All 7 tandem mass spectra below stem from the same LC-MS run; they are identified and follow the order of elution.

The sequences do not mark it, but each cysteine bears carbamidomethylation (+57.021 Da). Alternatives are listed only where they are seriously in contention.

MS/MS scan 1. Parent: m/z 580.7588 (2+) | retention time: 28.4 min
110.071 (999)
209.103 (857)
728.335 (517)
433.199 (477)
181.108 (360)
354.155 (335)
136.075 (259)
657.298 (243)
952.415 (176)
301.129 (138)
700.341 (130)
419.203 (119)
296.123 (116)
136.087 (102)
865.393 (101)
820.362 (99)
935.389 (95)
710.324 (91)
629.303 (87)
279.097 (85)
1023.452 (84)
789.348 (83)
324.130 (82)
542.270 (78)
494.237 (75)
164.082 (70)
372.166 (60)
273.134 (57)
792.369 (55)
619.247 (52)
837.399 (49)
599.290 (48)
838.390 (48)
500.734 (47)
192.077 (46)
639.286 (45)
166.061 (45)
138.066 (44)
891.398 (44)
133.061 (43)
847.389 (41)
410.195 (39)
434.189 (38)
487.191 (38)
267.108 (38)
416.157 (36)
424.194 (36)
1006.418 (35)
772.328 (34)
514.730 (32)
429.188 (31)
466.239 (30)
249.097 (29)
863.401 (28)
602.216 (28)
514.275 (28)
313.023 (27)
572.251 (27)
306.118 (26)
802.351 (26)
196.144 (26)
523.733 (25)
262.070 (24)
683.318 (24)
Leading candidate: HAYGLGEHYN - confident, 99%
Chemical formula: C52H69N15O16
Protein: Deubiquitinase OTUD6B (OTUD6B, Q8N6M0)
Order taken from the database: none
Assignments:
110.071 (999) "immonium H"
209.103 (857) "b2"
728.335 (517) "b7"
433.199 (477) "b8^2+"
181.108 (360) "a2"
354.155 (335) "b3-H2O"
136.075 (259) "immonium Y"
657.298 (243) "unassigned"
952.415 (176) "y8"
301.129 (138) "internal HY"
700.341 (130) "a7"
419.203 (119) "unassigned"
296.123 (116) "y2"
136.087 (102) "unassigned"
865.393 (101) "b8"
820.362 (99) "unassigned"
935.389 (95) "y8-NH3"
710.324 (91) "b7-H2O"
629.303 (87) "unassigned"
279.097 (85) "y2-NH3"
1023.452 (84) "y9"
789.348 (83) "y7"
324.130 (82) "internal GEH"
542.270 (78) "b5"
494.237 (75) "unassigned"
164.082 (70) "unassigned"
372.166 (60) "b3"
273.134 (57) "internal HY-CO"
792.369 (55) "unassigned"
619.247 (52) "y5"
837.399 (49) "a8"
599.290 (48) "b6"
838.390 (48) "unassigned"
500.734 (47) "unassigned"
192.077 (46) "unassigned"
639.286 (45) "unassigned"
166.061 (45) "unassigned"
138.066 (44) "unassigned"
891.398 (44) "unassigned"
133.061 (43) "y1"
847.389 (41) "b8-H2O"
410.195 (39) "unassigned"
434.189 (38) "unassigned"
487.191 (38) "internal GEHY"
267.108 (38) "internal EH"
416.157 (36) "y3-NH3"
424.194 (36) "b8-H2O^2+"
1006.418 (35) "y9-NH3"
772.328 (34) "y7-NH3"
514.730 (32) "b9^2+"
429.188 (31) "b4"
466.239 (30) "unassigned"
249.097 (29) "internal EH-H2O"
863.401 (28) "unassigned"
602.216 (28) "y5-NH3"
514.275 (28) "a5"
313.023 (27) "unassigned"
572.251 (27) "precursor-NH3^2+"
306.118 (26) "internal GEH-H2O"
802.351 (26) "unassigned"
196.144 (26) "unassigned"
523.733 (25) "unassigned"
262.070 (24) "unassigned"
683.318 (24) "unassigned"

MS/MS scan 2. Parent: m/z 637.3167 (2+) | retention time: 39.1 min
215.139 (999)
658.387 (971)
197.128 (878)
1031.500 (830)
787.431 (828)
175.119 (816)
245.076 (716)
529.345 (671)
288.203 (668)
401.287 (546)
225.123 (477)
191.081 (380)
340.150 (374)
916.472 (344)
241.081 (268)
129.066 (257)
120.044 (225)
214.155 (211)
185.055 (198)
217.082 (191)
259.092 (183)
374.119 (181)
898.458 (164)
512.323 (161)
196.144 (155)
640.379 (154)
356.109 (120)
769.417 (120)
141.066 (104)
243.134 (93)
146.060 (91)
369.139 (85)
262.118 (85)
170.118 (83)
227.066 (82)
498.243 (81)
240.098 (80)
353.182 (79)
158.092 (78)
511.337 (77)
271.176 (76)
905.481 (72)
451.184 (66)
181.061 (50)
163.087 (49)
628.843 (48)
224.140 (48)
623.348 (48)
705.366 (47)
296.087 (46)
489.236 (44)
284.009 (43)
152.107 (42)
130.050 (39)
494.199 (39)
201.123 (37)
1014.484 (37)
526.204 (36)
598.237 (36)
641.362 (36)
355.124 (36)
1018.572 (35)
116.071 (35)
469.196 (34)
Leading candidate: ELDEEEQLLR - confident, 99%
Chemical formula: C53H88N14O22
Protein: Deubiquitinase OTUD6B (OTUD6B, Q8N6M0)
Order taken from the database: E1-L2
Assignments:
215.139 (999) "a2"
658.387 (971) "y5"
197.128 (878) "unassigned"
1031.500 (830) "y8"
787.431 (828) "y6"
175.119 (816) "y1"
245.076 (716) "internal DE"
529.345 (671) "y4"
288.203 (668) "y2"
401.287 (546) "y3"
225.123 (477) "b2-H2O"
191.081 (380) "unassigned"
340.150 (374) "b3-H2O"
916.472 (344) "y7"
241.081 (268) "internal EE-H2O"
129.066 (257) "unassigned"
120.044 (225) "unassigned"
214.155 (211) "unassigned"
185.055 (198) "unassigned"
217.082 (191) "internal DE-CO"
259.092 (183) "internal EE"
374.119 (181) "internal DEE"
898.458 (164) "y7-H2O"
512.323 (161) "y4-NH3"
196.144 (155) "unassigned"
640.379 (154) "y5-H2O"
356.109 (120) "internal DEE-H2O"
769.417 (120) "y6-H2O"
141.066 (104) "unassigned"
243.134 (93) "b2"
146.060 (91) "unassigned"
369.139 (85) "unassigned"
262.118 (85) "unassigned"
170.118 (83) "unassigned"
227.066 (82) "internal DE-H2O"
498.243 (81) "unassigned"
240.098 (80) "unassigned"
353.182 (79) "unassigned"
158.092 (78) "y1-NH3"
511.337 (77) "y4-H2O"
271.176 (76) "y2-NH3"
905.481 (72) "unassigned"
451.184 (66) "unassigned"
181.061 (50) "unassigned"
163.087 (49) "unassigned"
628.843 (48) "unassigned"
224.140 (48) "unassigned"
623.348 (48) "unassigned"
705.366 (47) "unassigned"
296.087 (46) "unassigned"
489.236 (44) "unassigned"
284.009 (43) "unassigned"
152.107 (42) "unassigned"
130.050 (39) "unassigned"
494.199 (39) "unassigned"
201.123 (37) "unassigned"
1014.484 (37) "unassigned"
526.204 (36) "unassigned"
598.237 (36) "b5-H2O"
641.362 (36) "y5-NH3"
355.124 (36) "unassigned"
1018.572 (35) "unassigned"
116.071 (35) "unassigned"
469.196 (34) "b4-H2O"

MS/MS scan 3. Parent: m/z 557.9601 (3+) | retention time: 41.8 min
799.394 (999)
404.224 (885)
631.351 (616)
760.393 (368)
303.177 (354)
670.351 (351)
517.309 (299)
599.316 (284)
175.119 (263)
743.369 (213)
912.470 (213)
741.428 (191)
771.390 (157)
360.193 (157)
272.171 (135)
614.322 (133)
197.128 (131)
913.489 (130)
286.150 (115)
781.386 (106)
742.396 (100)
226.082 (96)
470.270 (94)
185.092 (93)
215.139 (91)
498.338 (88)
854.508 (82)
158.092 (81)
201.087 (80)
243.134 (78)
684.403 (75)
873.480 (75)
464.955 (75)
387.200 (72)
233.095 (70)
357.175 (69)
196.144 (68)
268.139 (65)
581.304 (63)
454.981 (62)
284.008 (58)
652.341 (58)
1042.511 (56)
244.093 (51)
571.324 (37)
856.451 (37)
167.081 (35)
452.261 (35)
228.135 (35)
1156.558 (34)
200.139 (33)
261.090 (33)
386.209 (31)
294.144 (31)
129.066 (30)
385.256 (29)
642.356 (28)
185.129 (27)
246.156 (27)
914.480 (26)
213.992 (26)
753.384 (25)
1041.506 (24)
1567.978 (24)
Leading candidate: ERIAEAEIENLTGAR - confident, 99%
Chemical formula: C69H118N22O26
Protein: Deubiquitinase OTUD6B (OTUD6B, Q8N6M0)
Order taken from the database: E1-R2, I3-A4
Assignments:
799.394 (999) "b7"
404.224 (885) "y4"
631.351 (616) "y6"
760.393 (368) "y7"
303.177 (354) "y3"
670.351 (351) "b6"
517.309 (299) "y5"
599.316 (284) "b5"
175.119 (263) "y1"
743.369 (213) "y7-NH3"
912.470 (213) "b8"
741.428 (191) "unassigned"
771.390 (157) "unassigned"
360.193 (157) "unassigned"
272.171 (135) "unassigned"
614.322 (133) "y6-NH3"
197.128 (131) "internal LT-H2O"
913.489 (130) "unassigned"
286.150 (115) "b2"
781.386 (106) "b7-H2O"
742.396 (100) "unassigned"
226.082 (96) "internal EN-H2O"
470.270 (94) "b4"
185.092 (93) "unassigned"
215.139 (91) "internal LT"
498.338 (88) "unassigned"
854.508 (82) "unassigned"
158.092 (81) "y1-NH3"
201.087 (80) "internal AE"
243.134 (78) "internal EI"
684.403 (75) "unassigned"
873.480 (75) "y8"
464.955 (75) "unassigned"
387.200 (72) "y4-NH3"
233.095 (70) "unassigned"
357.175 (69) "internal IEN"
196.144 (68) "unassigned"
268.139 (65) "b2-H2O"
581.304 (63) "b5-H2O"
454.981 (62) "unassigned"
284.008 (58) "unassigned"
652.341 (58) "b6-H2O"
1042.511 (56) "unassigned"
244.093 (51) "internal EN"
571.324 (37) "unassigned"
856.451 (37) "y8-NH3"
167.081 (35) "unassigned"
452.261 (35) "b4-H2O"
228.135 (35) "internal NL"
1156.558 (34) "unassigned"
200.139 (33) "internal NL-CO"
261.090 (33) "unassigned"
386.209 (31) "unassigned"
294.144 (31) "unassigned"
129.066 (30) "internal GA"
385.256 (29) "unassigned"
642.356 (28) "a6"
185.129 (27) "internal IA"
246.156 (27) "y2"
914.480 (26) "unassigned"
213.992 (26) "unassigned"
753.384 (25) "unassigned"
1041.506 (24) "unassigned"
1567.978 (24) "unassigned"

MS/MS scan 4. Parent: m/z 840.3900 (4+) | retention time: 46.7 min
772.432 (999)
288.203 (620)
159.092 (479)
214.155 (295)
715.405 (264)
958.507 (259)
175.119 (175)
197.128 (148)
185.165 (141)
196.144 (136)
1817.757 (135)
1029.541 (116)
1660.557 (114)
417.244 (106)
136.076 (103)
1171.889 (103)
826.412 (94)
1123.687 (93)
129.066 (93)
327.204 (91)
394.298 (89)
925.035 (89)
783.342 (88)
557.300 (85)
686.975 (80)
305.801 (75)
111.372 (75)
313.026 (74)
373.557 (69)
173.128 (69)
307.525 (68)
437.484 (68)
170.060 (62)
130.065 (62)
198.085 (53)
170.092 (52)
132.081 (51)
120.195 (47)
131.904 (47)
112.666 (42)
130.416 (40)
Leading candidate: DSFGYDDFM(ox)IYCDNIVRTTAWGGQLELR - probable, 90%
Chemical formula: C148H216N38O48S2
Protein: OTU domain-containing protein 6A (OTUD6A, Q7L8S5)
Order taken from the database: D1-T19, G23-L25
Assignments:
772.432 (999) "y7"
288.203 (620) "y2"
159.092 (479) "immonium W"
214.155 (295) "unassigned"
715.405 (264) "y6"
958.507 (259) "y8"
175.119 (175) "y1"
197.128 (148) "unassigned"
185.165 (141) "unassigned"
196.144 (136) "unassigned"
1817.757 (135) "unassigned"
1029.541 (116) "y9"
1660.557 (114) "unassigned"
417.244 (106) "y3"
136.076 (103) "immonium Y"
1171.889 (103) "unassigned"
826.412 (94) "unassigned"
1123.687 (93) "unassigned"
129.066 (93) "unassigned"
327.204 (91) "internal NIV"
394.298 (89) "unassigned"
925.035 (89) "unassigned"
783.342 (88) "unassigned"
557.300 (85) "unassigned"
686.975 (80) "unassigned"
305.801 (75) "unassigned"
111.372 (75) "unassigned"
313.026 (74) "unassigned"
373.557 (69) "unassigned"
173.128 (69) "unassigned"
307.525 (68) "unassigned"
437.484 (68) "unassigned"
170.060 (62) "unassigned"
130.065 (62) "unassigned"
198.085 (53) "unassigned"
170.092 (52) "unassigned"
132.081 (51) "unassigned"
120.195 (47) "unassigned"
131.904 (47) "unassigned"
112.666 (42) "unassigned"
130.416 (40) "unassigned"

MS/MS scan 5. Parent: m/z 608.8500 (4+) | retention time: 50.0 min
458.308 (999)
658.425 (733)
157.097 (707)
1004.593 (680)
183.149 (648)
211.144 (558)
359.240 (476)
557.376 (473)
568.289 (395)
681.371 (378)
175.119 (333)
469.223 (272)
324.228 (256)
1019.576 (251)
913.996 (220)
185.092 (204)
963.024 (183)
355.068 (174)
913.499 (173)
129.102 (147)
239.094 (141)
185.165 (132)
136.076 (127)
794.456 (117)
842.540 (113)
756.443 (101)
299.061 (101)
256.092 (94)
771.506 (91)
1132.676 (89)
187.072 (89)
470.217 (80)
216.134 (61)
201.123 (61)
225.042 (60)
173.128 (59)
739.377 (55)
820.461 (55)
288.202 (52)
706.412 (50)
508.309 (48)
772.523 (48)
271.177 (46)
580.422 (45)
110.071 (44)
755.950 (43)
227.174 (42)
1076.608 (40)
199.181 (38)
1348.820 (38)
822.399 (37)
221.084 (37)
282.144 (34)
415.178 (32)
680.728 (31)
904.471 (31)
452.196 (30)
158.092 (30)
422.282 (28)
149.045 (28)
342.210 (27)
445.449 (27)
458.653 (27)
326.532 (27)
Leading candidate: SPPIIVGEEYSKKPLILVYMR - probable, 90%
Chemical formula: C114H186N26O30S
Protein: Deubiquitinase OTUD6B (OTUD6B, Q8N6M0)
Order taken from the database: S1-P2, G7-E8, Y10-K12, P14-L15, Y19-M20
Assignments:
458.308 (999) "unassigned"
658.425 (733) "unassigned"
157.097 (707) "a2"
1004.593 (680) "y8"
183.149 (648) "unassigned"
211.144 (558) "unassigned"
359.240 (476) "unassigned"
557.376 (473) "unassigned"
568.289 (395) "y4"
681.371 (378) "y5"
175.119 (333) "y1"
469.223 (272) "y3"
324.228 (256) "internal PII"
1019.576 (251) "y17^2+"
913.996 (220) "y15^2+ M+1"
185.092 (204) "b2"
963.024 (183) "y16^2+"
355.068 (174) "unassigned"
913.499 (173) "y15^2+"
129.102 (147) "unassigned"
239.094 (141) "unassigned"
185.165 (132) "unassigned"
136.076 (127) "immonium Y"
794.456 (117) "y6"
842.540 (113) "unassigned"
756.443 (101) "unassigned"
299.061 (101) "unassigned"
256.092 (94) "unassigned"
771.506 (91) "unassigned"
1132.676 (89) "y9"
187.072 (89) "unassigned"
470.217 (80) "unassigned"
216.134 (61) "unassigned"
201.123 (61) "unassigned"
225.042 (60) "unassigned"
173.128 (59) "unassigned"
739.377 (55) "unassigned"
820.461 (55) "y13^2+"
288.202 (52) "unassigned"
706.412 (50) "unassigned"
508.309 (48) "b5"
772.523 (48) "unassigned"
271.177 (46) "unassigned"
580.422 (45) "unassigned"
110.071 (44) "unassigned"
755.950 (43) "y12^2+"
227.174 (42) "unassigned"
1076.608 (40) "unassigned"
199.181 (38) "unassigned"
1348.820 (38) "unassigned"
822.399 (37) "unassigned"
221.084 (37) "unassigned"
282.144 (34) "b3"
415.178 (32) "internal VGEE"
680.728 (31) "unassigned"
904.471 (31) "b9-H2O"
452.196 (30) "y3-NH3"
158.092 (30) "y1-NH3"
422.282 (28) "unassigned"
149.045 (28) "unassigned"
342.210 (27) "unassigned"
445.449 (27) "unassigned"
458.653 (27) "unassigned"
326.532 (27) "unassigned"

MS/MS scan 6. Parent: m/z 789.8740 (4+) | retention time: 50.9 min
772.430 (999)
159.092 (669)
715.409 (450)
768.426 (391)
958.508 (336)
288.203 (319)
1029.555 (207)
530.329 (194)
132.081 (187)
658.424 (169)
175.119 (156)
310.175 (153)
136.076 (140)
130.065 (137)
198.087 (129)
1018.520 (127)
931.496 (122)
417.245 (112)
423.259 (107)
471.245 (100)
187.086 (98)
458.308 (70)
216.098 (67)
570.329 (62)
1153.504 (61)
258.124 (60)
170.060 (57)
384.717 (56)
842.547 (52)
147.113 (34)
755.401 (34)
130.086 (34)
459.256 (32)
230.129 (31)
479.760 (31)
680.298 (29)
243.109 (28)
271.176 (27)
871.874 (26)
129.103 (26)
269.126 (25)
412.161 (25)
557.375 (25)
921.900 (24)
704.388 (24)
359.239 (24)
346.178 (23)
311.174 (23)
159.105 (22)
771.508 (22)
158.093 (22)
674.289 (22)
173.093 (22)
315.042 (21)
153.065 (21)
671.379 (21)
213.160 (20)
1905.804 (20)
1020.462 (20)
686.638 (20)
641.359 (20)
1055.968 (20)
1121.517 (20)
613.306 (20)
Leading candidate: FGYDDFM(ox)IYCDNIVRTTAWGGQLELR - probable, 90%
Chemical formula: C141H206N36O43S2
Protein: OTU domain-containing protein 6A (OTUD6A, Q7L8S5)
Order taken from the database: F1-T17, G21-Q22
Assignments:
772.430 (999) "y7"
159.092 (669) "immonium W"
715.409 (450) "y6"
768.426 (391) "unassigned"
958.508 (336) "y8"
288.203 (319) "y2"
1029.555 (207) "y9"
530.329 (194) "y4"
132.081 (187) "unassigned"
658.424 (169) "unassigned"
175.119 (156) "y1"
310.175 (153) "unassigned"
136.076 (140) "immonium Y"
130.065 (137) "unassigned"
198.087 (129) "unassigned"
1018.520 (127) "unassigned"
931.496 (122) "unassigned"
417.245 (112) "y3"
423.259 (107) "unassigned"
471.245 (100) "y8-NH3^2+"
187.086 (98) "b2-H2O"
458.308 (70) "unassigned"
216.098 (67) "unassigned"
570.329 (62) "unassigned"
1153.504 (61) "unassigned"
258.124 (60) "internal AW"
170.060 (57) "unassigned"
384.717 (56) "unassigned"
842.547 (52) "unassigned"
147.113 (34) "unassigned"
755.401 (34) "y7-NH3"
130.086 (34) "unassigned"
459.256 (32) "unassigned"
230.129 (31) "internal AW-CO"
479.760 (31) "y8^2+"
680.298 (29) "unassigned"
243.109 (28) "internal GGQ"
271.176 (27) "y2-NH3"
871.874 (26) "unassigned"
129.103 (26) "unassigned"
269.126 (25) "unassigned"
412.161 (25) "unassigned"
557.375 (25) "unassigned"
921.900 (24) "unassigned"
704.388 (24) "unassigned"
359.239 (24) "unassigned"
346.178 (23) "unassigned"
311.174 (23) "unassigned"
159.105 (22) "unassigned"
771.508 (22) "unassigned"
158.093 (22) "y1-NH3"
674.289 (22) "unassigned"
173.093 (22) "internal TA"
315.042 (21) "unassigned"
153.065 (21) "unassigned"
671.379 (21) "unassigned"
213.160 (20) "internal IV"
1905.804 (20) "unassigned"
1020.462 (20) "unassigned"
686.638 (20) "unassigned"
641.359 (20) "y5-NH3"
1055.968 (20) "unassigned"
1121.517 (20) "unassigned"
613.306 (20) "unassigned"

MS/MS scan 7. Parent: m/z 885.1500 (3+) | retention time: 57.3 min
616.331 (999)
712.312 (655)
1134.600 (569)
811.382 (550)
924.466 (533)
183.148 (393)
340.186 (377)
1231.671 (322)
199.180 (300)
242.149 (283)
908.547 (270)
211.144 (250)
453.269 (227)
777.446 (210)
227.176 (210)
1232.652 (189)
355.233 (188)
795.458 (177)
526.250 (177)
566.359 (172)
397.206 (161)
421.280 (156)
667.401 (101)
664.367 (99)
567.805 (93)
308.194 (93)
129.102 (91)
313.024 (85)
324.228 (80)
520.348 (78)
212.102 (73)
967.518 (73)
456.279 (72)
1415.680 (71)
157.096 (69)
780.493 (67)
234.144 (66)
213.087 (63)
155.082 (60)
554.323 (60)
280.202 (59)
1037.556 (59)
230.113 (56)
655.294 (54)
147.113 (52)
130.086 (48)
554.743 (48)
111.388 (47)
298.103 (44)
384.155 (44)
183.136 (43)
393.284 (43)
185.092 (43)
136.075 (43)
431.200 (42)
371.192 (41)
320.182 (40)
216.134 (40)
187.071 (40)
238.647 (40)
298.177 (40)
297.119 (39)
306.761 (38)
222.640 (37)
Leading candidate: ILQTPIEIIQADSPPIIVGEEYSK - confident, 99%
Chemical formula: C121H197N27O39
Protein: Deubiquitinase OTUD6B (OTUD6B, Q8N6M0)
Order taken from the database: P5-E7, I9-S13
Assignments:
616.331 (999) "y11^2+"
712.312 (655) "y6"
1134.600 (569) "y10"
811.382 (550) "y7"
924.466 (533) "y8"
183.148 (393) "internal PI-CO"
340.186 (377) "internal PIE"
1231.671 (322) "y11"
199.180 (300) "a2"
242.149 (283) "internal LQ"
908.547 (270) "b8"
211.144 (250) "internal PI"
453.269 (227) "internal PIEI"
777.446 (210) "b7-H2O"
227.176 (210) "b2"
1232.652 (189) "unassigned"
355.233 (188) "b3"
795.458 (177) "b7"
526.250 (177) "y4"
566.359 (172) "unassigned"
397.206 (161) "y3"
421.280 (156) "internal PPII"
667.401 (101) "unassigned"
664.367 (99) "unassigned"
567.805 (93) "y10^2+"
308.194 (93) "internal PPI"
129.102 (91) "y1-H2O"
313.024 (85) "unassigned"
324.228 (80) "internal PII"
520.348 (78) "internal PPIIV"
212.102 (73) "internal QT-H2O"
967.518 (73) "unassigned"
456.279 (72) "b4"
1415.680 (71) "unassigned"
157.096 (69) "internal VG"
780.493 (67) "unassigned"
234.144 (66) "y2"
213.087 (63) "unassigned"
155.082 (60) "unassigned"
554.323 (60) "unassigned"
280.202 (59) "unassigned"
1037.556 (59) "y9"
230.113 (56) "internal QT"
655.294 (54) "y5"
147.113 (52) "y1"
130.086 (48) "y1-NH3"
554.743 (48) "unassigned"
111.388 (47) "unassigned"
298.103 (44) "unassigned"
384.155 (44) "unassigned"
183.136 (43) "unassigned"
393.284 (43) "unassigned"
185.092 (43) "internal SP"
136.075 (43) "immonium Y"
431.200 (42) "unassigned"
371.192 (41) "unassigned"
320.182 (40) "unassigned"
216.134 (40) "y2-H2O"
187.071 (40) "internal AD"
238.647 (40) "unassigned"
298.177 (40) "unassigned"
297.119 (39) "unassigned"
306.761 (38) "unassigned"
222.640 (37) "unassigned"

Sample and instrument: Sample source (organism): Homo sapiens. Fragmented using HCD.